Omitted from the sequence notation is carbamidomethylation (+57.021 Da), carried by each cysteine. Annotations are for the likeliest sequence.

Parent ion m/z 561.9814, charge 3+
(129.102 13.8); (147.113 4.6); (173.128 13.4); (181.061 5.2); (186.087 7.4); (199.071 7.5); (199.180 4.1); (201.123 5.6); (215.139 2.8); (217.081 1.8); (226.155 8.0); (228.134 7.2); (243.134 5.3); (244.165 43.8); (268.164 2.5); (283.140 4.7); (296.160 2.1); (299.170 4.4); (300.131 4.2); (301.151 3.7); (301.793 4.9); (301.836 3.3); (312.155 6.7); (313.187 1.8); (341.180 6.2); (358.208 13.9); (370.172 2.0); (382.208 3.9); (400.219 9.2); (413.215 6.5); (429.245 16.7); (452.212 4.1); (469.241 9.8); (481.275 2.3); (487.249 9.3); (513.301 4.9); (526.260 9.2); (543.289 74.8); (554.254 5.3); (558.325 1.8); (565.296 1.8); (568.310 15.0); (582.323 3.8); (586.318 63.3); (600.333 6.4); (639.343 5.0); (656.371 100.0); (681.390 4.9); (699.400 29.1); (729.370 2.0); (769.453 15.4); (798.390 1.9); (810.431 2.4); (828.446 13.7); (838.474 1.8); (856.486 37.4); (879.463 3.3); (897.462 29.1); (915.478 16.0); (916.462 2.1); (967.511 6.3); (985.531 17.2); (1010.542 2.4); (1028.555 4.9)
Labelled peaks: y1 +K (147.113) | y2 +P (244.165) | y3 +N (358.208) | y4 +A (429.245) | y5 +N (543.289) | y6 +L (656.371) | y7 +L (769.453) | y8 +S (856.486) | y9 +E (985.531) | b3 +DGK (301.151) | b4 +V (400.219) | b5 +S (487.249) | b6 +V (586.318) | b7 +I (699.400) | b8 +E (828.446) | b9 +S (915.478) | b10 +L (1028.555) | y1-H2O (129.102) | y2-H2O (226.155) | y3-NH3 (341.180) | y5-NH3 (526.260) | y6-NH3 (639.343) | y8-H2O (838.474) | y9-H2O (967.511) | b3-H2O (283.140) | b4-H2O (382.208) | b5-H2O (469.241) | b6-H2O (568.310) | b7-H2O (681.390) | b8-H2O (810.431) | b9-H2O (897.462) | b10-H2O (1010.542) | a6 (558.325) | int(SL-CO) (173.128) | int(NA) (186.087) | int(ES-H2O) (199.071) | int(SL) (201.123) | int(IE-CO) (215.139) | int(ES) (217.081) | int(LN) (228.134) | int(IE) (243.134) | int(LNA) (299.170) | int(NAN) (300.131) | int(LNAN) (413.215)
Top candidate: DGKVSVIESLLNANPK (0.99)
Chemical formula: C73H126N20O25 | Theoretical neutral mass: 1682.9203 Da | Explained intensity: 90% | Species: Sordaria macrospora | Neutral mass: 1682.922 Da | Order not shown by the fragments: D1-K3

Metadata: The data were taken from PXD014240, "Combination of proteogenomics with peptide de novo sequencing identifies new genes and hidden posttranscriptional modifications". Species: Sordaria macrospora. Experimental condition: strain: R19027 (wild type); genotype: wild type; genome: PRJNA391581; material: mycelium; time: 7 days; medium: BMM liquid medium; method: trypsin digestion, pH 8. Cleaved with trypsin.